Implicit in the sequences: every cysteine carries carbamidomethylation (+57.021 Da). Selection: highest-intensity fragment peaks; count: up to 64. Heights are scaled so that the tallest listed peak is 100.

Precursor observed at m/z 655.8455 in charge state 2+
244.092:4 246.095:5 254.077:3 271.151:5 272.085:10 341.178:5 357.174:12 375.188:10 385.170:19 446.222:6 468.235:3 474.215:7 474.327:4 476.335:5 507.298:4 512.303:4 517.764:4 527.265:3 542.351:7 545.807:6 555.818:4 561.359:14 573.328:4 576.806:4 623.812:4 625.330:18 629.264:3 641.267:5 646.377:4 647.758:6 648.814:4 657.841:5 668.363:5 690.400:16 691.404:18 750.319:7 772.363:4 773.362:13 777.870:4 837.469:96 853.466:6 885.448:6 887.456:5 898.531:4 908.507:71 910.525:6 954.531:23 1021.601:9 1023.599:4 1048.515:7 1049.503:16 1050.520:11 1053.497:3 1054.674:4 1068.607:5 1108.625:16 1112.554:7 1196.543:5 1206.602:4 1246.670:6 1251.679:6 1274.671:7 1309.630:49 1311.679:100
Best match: DSSLAFESK(hib)LK
ID confidence: 0.80
Lower-ranked matches: DSSLAFESKLK(hib) (0.10)
Too few site-determining ions to place the modification firmly.
From protein: Serine/threonine-protein kinase MRCK beta (Cdc42bpb, Q7TT50) | Organism: Mus musculus | Measured neutral mass: 1309.676 Da
Peaks accounted for, assuming the first:
b3-H2O+ 272.09
b4-H2O+ 385.17
a5+ 446.22
b5+ 474.22
y3+ 474.33
y9-H2O++ 545.81
y4+ 561.36
y5+ 690.40
b7+ 750.32
y6+ 837.47
y7+ 908.51
y8+ 1021.60
y9+ 1108.63

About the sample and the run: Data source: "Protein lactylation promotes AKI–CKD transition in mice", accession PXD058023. Species of origin: Mus musculus. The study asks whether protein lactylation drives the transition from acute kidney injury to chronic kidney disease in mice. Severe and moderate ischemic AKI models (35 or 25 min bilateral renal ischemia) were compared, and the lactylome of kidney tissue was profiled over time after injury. The digestion used trypsin. Source instrument: timsTOF Pro. Note that fragments of known charge are reported as if singly charged.